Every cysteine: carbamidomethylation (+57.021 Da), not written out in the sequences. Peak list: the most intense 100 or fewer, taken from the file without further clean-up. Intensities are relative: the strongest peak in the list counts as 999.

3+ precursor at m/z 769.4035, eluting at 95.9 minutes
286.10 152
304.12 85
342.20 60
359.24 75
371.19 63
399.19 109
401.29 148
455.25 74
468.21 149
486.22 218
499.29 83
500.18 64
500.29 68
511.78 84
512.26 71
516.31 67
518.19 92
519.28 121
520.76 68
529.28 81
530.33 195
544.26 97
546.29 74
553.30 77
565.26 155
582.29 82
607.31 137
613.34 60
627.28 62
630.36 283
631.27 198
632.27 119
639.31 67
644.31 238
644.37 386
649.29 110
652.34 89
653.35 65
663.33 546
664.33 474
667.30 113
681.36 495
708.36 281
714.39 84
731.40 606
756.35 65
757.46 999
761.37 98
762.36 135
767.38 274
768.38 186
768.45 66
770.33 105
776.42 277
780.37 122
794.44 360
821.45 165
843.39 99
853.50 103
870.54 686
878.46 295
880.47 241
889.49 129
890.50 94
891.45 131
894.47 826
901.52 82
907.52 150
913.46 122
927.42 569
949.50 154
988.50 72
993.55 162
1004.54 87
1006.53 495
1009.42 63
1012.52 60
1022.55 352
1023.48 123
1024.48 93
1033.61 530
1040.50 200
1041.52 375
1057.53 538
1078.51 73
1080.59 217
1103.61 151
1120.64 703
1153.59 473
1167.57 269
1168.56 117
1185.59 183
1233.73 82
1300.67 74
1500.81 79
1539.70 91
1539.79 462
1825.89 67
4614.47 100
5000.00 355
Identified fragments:
ion	m/z
y3 +IIR	401.29
y4 +D	516.31
y5 +N	630.36
y6 +T	731.40
y7 +Y	894.47
y8 +Y	1057.53
y9 +Q	1185.59
b5	582.29
b6 +V	681.36
b7 +L	794.44
b8 +L	907.52
b9 +D	1022.55
y4-NH3	499.29
y5-NH3	613.34
y8-NH3	1040.50
y8-NH3 2+	520.76
y9-H2O	1167.57
b5-NH3	565.26
b7-H2O	776.42
b9-H2O	1004.54
b10-H2O	1103.61
internal LLD	342.20
internal PIENV	553.30
Top hit: QPIENVLLDVQYYTNDIIR, 0.99
PTMs: none
Chemical formula: C104H164N26O33
Calculated monoisotopic mass: 2305.1954 Da
Error: -2.9 ppm
Backbone bonds with an ion: 12 of 18

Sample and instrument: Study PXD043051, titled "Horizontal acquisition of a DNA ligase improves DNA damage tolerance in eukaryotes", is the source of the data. Source species: Adineta vaga. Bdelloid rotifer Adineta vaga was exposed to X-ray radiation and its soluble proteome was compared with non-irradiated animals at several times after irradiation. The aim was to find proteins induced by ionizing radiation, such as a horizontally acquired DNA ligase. Experimental condition: material: whole animal soluble protein extract. Proteolysis: trypsin. The peptides were measured on timsTOF Pro.